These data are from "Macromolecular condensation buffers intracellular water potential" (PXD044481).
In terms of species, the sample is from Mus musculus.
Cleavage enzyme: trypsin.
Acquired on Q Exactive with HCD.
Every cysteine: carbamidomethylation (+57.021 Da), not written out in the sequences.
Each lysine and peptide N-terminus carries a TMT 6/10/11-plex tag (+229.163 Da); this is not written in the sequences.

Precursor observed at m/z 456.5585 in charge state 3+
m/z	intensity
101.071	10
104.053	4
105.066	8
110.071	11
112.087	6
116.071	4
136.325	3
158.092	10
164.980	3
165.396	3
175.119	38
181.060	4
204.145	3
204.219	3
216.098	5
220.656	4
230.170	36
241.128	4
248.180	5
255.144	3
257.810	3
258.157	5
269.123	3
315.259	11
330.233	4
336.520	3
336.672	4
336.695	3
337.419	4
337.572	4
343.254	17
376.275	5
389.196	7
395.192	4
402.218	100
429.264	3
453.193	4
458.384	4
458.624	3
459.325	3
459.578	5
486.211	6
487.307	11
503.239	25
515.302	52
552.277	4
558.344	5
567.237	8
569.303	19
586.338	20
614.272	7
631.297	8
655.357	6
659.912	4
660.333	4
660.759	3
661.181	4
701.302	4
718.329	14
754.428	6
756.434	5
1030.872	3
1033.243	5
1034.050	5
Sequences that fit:
#1 GDIASQNM(+15.99)MR (confidence 0.65)
#2 GDIASQNMM(+15.99)R (confidence 0.30)
Protein's organism: Mus musculus
Identified fragments for the leading candidate: Imm-Q (101.07), Imm-M (104.05), Imm-R-NH3 (112.09), y1-NH3 (158.09), y1 (175.12), int. SQ (216.10), cleaved tag (230.17), y3-CH4SO (389.20), b2 (402.22), y3 (453.19), a3 (487.31), y4-CH4SO (503.24), b3 (515.30), a4 (558.34), y4 (567.24), b4 (586.34), y5-CH4SO (631.30), b5-H2O (655.36), y6-CH4SO (718.33)